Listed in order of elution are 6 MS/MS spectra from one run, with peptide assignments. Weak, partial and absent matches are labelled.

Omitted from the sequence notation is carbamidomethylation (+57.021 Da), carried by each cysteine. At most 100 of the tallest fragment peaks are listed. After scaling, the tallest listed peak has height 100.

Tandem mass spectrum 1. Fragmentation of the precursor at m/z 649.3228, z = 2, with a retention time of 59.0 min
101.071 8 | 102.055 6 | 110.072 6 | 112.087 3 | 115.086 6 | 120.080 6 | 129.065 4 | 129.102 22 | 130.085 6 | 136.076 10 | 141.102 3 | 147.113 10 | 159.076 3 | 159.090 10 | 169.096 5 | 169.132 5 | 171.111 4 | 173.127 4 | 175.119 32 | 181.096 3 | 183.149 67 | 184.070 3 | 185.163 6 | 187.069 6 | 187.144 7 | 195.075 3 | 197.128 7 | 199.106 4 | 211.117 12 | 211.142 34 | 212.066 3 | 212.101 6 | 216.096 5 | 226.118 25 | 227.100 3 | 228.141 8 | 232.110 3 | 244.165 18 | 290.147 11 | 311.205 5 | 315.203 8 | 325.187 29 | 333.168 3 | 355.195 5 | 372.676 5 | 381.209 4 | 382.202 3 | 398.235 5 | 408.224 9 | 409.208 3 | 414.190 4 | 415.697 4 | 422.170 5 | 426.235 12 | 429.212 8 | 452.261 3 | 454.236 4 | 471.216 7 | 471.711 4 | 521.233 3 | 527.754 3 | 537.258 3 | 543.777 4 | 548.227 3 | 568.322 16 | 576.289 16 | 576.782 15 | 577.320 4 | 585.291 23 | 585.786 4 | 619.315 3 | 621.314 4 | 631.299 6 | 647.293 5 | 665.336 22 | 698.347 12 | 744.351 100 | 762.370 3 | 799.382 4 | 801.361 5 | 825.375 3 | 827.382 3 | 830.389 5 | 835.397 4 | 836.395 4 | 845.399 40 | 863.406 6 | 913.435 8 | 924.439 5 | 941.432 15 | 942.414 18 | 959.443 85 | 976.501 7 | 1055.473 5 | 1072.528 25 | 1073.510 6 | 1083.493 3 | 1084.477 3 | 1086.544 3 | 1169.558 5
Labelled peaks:
- 175.119: y1 +R
- 290.147: y2 +D
- 548.227: y4 +T(fo)E
- 647.293: y5 +V
- 744.351: y6 +P
- 372.676: y6(2+)
- 845.399: y7 +T
- 959.443: y8 +N
- 1072.528: y9 +L
- 1169.558: y10 +P
- 585.291: y10(2+)
- 129.065: b2 +GA
- 226.118: b3 +P
- 827.382: y7-H2O
- 941.432: y8-H2O
- 942.414: y8-NH3
- 471.216: y8-H2O(2+)
- 471.711: y8-NH3(2+)
- 527.754: y9-H2O(2+)
- 576.289: y10-H2O(2+)
- 576.782: y10-NH3(2+)
- 537.258: b6-NH3
- 101.071: a2
- 141.102: int. AP-CO
- 169.096: int. AP
- 169.132: int. PV-CO
- 171.111: int. TP-CO
- 181.096: int. TP-H2O
- 183.149: int. PL-CO
- 197.128: int. PV
- 199.106: int. TP
- 211.142: int. PL
- 216.096: int. NT
- 325.187: int. PLN
- 426.235: int. PLNT
- 102.055: Imm-E
- 112.087: Imm-R-NH3
Top hit: GAPLNTPVT(fo)EDR (confidence 0.85)

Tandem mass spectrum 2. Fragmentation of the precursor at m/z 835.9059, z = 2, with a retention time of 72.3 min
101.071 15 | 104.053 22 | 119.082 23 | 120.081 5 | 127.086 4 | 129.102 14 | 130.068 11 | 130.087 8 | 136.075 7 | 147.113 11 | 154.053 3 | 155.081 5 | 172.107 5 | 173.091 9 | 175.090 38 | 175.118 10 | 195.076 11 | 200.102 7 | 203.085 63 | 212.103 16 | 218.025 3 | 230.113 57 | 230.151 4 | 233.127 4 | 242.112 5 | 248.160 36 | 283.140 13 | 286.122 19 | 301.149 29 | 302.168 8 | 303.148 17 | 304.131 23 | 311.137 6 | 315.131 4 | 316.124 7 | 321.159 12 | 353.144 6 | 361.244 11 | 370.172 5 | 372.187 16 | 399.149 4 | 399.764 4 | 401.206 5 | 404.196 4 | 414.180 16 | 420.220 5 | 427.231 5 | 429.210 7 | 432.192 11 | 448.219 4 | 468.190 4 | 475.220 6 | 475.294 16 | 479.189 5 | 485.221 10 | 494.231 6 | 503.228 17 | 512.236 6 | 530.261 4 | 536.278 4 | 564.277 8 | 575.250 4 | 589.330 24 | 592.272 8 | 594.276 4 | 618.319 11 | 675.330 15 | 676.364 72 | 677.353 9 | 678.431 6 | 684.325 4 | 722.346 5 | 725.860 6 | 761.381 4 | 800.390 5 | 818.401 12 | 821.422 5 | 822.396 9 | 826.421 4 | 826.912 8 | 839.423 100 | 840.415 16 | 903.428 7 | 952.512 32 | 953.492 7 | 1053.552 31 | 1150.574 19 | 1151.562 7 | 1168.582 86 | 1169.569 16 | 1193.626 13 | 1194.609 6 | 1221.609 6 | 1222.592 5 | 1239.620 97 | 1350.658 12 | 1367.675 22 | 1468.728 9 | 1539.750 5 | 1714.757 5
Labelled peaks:
- 147.113: y1 +K
- 248.160: y2 +T
- 361.244: y3 +I
- 475.294: y4 +N
- 589.330: y5 +N
- 676.364: y6 +S
- 839.423: y7 +Y
- 420.220: y7(2+)
- 952.512: y8 +L
- 1053.552: y9 +T
- 1168.582: y10 +S(fo)
- 1239.620: y11 +A
- 1367.675: y12 +Q
- 1468.728: y13 +T
- 1539.750: y14 +A
- 203.085: b2 +MA
- 304.131: b3 +T
- 432.192: b4 +Q
- 503.228: b5 +A
- 129.102: y1-H2O
- 130.087: y1-NH3
- 230.151: y2-H2O
- 821.422: y7-H2O
- 822.396: y7-NH3
- 1150.574: y10-H2O
- 1151.562: y10-NH3
- 1221.609: y11-H2O
- 1222.592: y11-NH3
- 1350.658: y12-NH3
- 675.330: y12-H2O(2+)
- 725.860: y13-H2O(2+)
- 761.381: y14-H2O(2+)
- 286.122: b3-H2O
- 414.180: b4-H2O
- 485.221: b5-H2O
- 175.090: a2
- 404.196: a4
- 155.081: int. AT-H2O
- 172.107: int. QA-CO
- 173.091: int. AT
- 200.102: int. QA
- 212.103: int. TQ-H2O
- 230.113: int. TQ
- 283.140: int. ATQ-H2O
- 301.149: int. ATQ
- 315.131: int. QAS(fo)
- 316.124: int. SNN
- 372.187: int. ATQA
- 401.206: int. AS(fo)TL
- 429.210: int. SNNI
- 479.189: int. YSNN
- 101.071: Imm-Q
- 104.053: Imm-M
- 136.075: Imm-Y
Top hit: MATQAS(fo)TLYSNNITK (confidence 0.90)

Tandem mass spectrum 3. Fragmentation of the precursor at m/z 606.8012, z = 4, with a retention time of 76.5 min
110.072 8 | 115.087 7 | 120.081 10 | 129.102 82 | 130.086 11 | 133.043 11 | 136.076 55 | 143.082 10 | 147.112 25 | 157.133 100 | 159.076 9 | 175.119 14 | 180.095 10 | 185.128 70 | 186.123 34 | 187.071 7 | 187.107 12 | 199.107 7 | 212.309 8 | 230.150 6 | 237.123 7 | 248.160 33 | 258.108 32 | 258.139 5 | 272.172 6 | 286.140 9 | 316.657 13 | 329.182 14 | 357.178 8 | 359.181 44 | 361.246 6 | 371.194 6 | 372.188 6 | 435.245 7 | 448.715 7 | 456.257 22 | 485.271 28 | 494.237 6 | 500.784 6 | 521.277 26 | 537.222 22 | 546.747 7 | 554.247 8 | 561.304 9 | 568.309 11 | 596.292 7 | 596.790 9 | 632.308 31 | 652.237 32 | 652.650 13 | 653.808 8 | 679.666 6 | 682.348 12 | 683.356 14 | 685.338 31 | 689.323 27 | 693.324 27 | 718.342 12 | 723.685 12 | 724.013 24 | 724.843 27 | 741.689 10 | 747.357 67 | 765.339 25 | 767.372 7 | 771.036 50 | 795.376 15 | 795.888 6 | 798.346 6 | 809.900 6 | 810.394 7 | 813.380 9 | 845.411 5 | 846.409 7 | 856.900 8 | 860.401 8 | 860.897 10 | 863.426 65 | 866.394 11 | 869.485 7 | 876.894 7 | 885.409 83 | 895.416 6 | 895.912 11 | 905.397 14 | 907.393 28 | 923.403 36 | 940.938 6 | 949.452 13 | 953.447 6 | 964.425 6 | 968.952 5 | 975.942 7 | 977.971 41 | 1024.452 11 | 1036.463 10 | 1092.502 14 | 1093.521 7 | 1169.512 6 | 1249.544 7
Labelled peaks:
- 147.112: y1 +K
- 248.160: y2 +T
- 361.246: y3 +L
- 521.277: y4 +C
- 693.324: y6 +GD
- 863.426: y8 +GL
- 813.380: y14(2+)
- 856.900: y15(2+) +S
- 885.409: y16(2+) +G
- 949.452: y17(2+) +K
- 977.971: y18(2+) +G
- 685.338: y19(3+) +V
- 723.685: y20(3+) +D
- 747.357: y21(3+) +A
- 771.036: y22(3+) +A
- 185.128: b2 +LA
- 371.194: b4 +AD
- 809.900: b16(2+)
- 129.102: y1-H2O
- 130.086: y1-NH3
- 230.150: y2-H2O
- 845.411: y8-H2O
- 846.409: y8-NH3
- 876.894: y16-NH3(2+)
- 940.938: y17-NH3(2+)
- 968.952: y18-H2O(2+)
- 157.133: a2
- 115.087: int. AA-CO
- 143.082: int. AA
- 159.076: int. AD-CO
- 186.123: int. GK
- 187.071: int. AD
- 258.108: int. AAD
- 286.140: int. ADV
- 357.178: int. AADV
- 120.081: Imm-F
- 133.043: Imm-C(cam)
- 724.013: y20(3+) 13C
Top hit: LAADVGKGSSQREFN(deam)GLGDCLTK (confidence 0.85); LAADVGKGSSQ(deam)REFNGLGDCLTK (confidence 0.05)

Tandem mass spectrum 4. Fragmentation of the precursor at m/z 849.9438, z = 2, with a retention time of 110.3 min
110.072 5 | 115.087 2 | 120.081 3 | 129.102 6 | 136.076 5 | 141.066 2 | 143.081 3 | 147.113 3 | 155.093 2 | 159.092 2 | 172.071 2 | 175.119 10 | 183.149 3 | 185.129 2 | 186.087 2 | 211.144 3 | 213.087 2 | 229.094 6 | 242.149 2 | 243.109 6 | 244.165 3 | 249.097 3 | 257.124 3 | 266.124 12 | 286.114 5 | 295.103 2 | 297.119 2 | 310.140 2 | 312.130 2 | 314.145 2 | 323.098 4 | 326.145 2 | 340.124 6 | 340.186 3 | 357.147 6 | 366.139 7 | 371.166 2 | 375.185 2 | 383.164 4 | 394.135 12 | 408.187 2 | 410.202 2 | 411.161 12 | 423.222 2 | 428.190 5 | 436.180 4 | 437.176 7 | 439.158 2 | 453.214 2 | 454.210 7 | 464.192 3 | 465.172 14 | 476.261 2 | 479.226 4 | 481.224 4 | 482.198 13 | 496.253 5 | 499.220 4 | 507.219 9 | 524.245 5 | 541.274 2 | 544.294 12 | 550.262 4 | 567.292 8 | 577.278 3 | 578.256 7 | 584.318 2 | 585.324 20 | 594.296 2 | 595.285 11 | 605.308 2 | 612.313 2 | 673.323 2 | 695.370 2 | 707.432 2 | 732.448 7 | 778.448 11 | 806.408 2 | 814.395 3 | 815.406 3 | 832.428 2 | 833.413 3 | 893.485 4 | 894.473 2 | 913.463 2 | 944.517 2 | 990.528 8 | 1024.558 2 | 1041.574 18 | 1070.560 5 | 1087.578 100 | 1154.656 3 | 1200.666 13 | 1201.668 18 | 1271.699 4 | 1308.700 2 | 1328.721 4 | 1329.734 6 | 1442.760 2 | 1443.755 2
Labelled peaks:
- 175.119: y1 +R
- 778.448: y6
- 893.485: y7 +D
- 990.528: y8 +P
- 1087.578: y9 +P
- 544.294: y9(2+)
- 1200.666: y10 +L
- 1271.699: y11 +A
- 1328.721: y12 +G
- 1442.760: y13 +N
- 143.081: b2 +AA
- 257.124: b3 +N
- 371.166: b4 +N
- 428.190: b5 +G
- 499.220: b6 +A
- 612.313: b7 +L
- 806.408: b9 +PP
- 1070.560: y9-NH3
- 411.161: b5-NH3
- 481.224: b6-H2O
- 482.198: b6-NH3
- 594.296: b7-H2O
- 595.285: b7-NH3
- 115.087: a2
- 584.318: a7
- 172.071: int. NG
- 183.149: int. LP-CO
- 185.129: int. AL
- 186.087: int. AN
- 211.144: int. LP
- 213.087: int. PD
- 229.094: int. NN
- 242.149: int. GAL
- 243.109: int. NGA
- 286.114: int. NNG
- 310.140: int. PPD
- 423.222: int. LPPD
- 136.076: Imm-Y
- 1201.668: y10 13C
- 1329.734: y12 13C
- 1443.755: y13 13C
Top hit: AANNGALPPDLS(fo)YIVR (confidence 0.85)

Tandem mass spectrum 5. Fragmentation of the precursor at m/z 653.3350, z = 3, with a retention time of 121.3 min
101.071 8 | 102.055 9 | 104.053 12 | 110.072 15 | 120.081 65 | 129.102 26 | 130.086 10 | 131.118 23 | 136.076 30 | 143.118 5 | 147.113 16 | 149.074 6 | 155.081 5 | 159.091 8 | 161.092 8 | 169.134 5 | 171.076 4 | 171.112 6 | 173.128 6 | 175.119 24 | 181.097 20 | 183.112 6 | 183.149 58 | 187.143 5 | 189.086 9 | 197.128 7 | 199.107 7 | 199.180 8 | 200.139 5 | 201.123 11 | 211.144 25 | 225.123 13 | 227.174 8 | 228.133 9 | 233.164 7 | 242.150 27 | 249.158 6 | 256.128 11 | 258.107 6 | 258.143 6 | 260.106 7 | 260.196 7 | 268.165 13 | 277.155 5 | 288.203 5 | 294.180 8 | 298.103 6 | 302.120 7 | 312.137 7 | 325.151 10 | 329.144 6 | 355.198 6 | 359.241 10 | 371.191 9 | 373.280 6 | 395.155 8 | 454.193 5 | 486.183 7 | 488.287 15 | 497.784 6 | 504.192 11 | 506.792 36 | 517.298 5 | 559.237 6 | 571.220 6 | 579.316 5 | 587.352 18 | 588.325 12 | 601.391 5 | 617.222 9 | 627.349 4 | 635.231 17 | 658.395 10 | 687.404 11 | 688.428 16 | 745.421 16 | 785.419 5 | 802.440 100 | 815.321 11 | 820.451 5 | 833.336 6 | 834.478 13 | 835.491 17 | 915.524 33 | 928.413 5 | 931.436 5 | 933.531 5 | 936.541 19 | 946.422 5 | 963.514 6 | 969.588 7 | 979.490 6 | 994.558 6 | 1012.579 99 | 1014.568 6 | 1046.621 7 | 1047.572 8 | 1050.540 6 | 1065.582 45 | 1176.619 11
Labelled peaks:
- 175.119: y1 +R
- 288.203: y2 +I
- 359.241: y3 +A
- 488.287: y4 +E
- 587.352: y5 +V
- 294.180: y5(2+)
- 658.395: y6 +A
- 745.421: y7 +S
- 802.440: y8 +G
- 915.524: y9 +L
- 1012.579: y10 +P
- 506.792: y10(2+)
- 189.086: b2 +TS
- 504.192: b5 +S(fo)AE
- 635.231: b6 +M
- 833.336: b8 +PT
- 946.422: b9 +I
- 785.419: y8-NH3
- 994.558: y10-H2O
- 497.784: y10-H2O(2+)
- 171.076: b2-H2O
- 486.183: b5-H2O
- 617.222: b6-H2O
- 815.321: b8-H2O
- 928.413: b9-H2O
- 161.092: a2
- 258.143: int. LGS
- 268.165: int. PLG
- 355.198: int. PLGS
- 371.191: int. AVEA
- 102.055: Imm-E
- 104.053: Imm-M
Top hit: TSS(fo)AEMPTIPLGSAVEAIR (confidence 0.50)

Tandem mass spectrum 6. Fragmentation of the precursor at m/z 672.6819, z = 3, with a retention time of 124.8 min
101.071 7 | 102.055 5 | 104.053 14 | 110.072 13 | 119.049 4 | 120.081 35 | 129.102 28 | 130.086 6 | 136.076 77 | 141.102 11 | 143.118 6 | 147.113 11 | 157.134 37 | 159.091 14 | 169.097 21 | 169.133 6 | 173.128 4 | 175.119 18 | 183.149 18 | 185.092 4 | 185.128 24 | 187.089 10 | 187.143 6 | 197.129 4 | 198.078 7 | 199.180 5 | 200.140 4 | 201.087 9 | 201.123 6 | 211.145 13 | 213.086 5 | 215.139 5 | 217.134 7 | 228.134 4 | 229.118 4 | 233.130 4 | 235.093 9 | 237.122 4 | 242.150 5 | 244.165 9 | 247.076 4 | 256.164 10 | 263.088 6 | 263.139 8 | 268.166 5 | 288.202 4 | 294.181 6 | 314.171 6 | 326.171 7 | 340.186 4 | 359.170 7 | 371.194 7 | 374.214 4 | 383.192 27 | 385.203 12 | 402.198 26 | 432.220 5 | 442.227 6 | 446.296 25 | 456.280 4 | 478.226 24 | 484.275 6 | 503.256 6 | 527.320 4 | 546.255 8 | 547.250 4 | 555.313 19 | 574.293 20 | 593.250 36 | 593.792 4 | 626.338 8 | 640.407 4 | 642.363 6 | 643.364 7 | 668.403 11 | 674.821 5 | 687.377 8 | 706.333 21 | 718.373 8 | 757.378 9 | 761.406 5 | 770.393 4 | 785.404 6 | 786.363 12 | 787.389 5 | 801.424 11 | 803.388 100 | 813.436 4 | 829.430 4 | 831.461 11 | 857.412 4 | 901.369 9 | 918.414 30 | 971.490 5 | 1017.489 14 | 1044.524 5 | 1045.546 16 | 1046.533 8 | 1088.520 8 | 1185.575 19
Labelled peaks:
- 175.119: y1 +R
- 478.226: y4 +S(fo)TS
- 593.250: y5 +D
- 706.333: y6 +L
- 803.388: y7 +P
- 402.198: y7(2+)
- 918.414: y8 +D
- 1017.489: y9 +V
- 1088.520: y10 +A
- 1185.575: y11 +P
- 674.821: y12(2+) +Y
- 185.128: b2 +AI
- 256.164: b3 +A
- 385.203: b4 +E
- 555.313: b6 +LG
- 668.403: b7 +I
- 831.461: b8 +Y
- 786.363: y7-NH3
- 157.134: a2
- 527.320: a6
- 141.102: int. PA-CO
- 169.097: int. PA
- 183.149: int. PL-CO
- 185.092: int. DP-CO
- 201.087: int. AE
- 201.123: int. LD-CO
- 211.145: int. PL
- 213.086: int. DP
- 229.118: int. LD
- 268.166: int. PAV
- 314.171: int. IAE
- 326.171: int. DPL
- 371.194: int. AELG
- 383.192: int. PAVD
- 102.055: Imm-E
- 136.076: Imm-Y
Top hit: AIAELGIYPAVDPLDS(fo)TSR (confidence 0.45); AIAELGIYPAVDPLDSTS(fo)R (confidence 0.30); AIAELGIYPAVDPLDST(fo)SR (confidence 0.15)

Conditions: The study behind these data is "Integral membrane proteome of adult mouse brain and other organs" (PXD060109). organism=Mus musculus. Sample details: genotype: wild type; material: heart; extract: integral membrane fraction (carbonate-extracted); time: adult. The digestion used trypsin.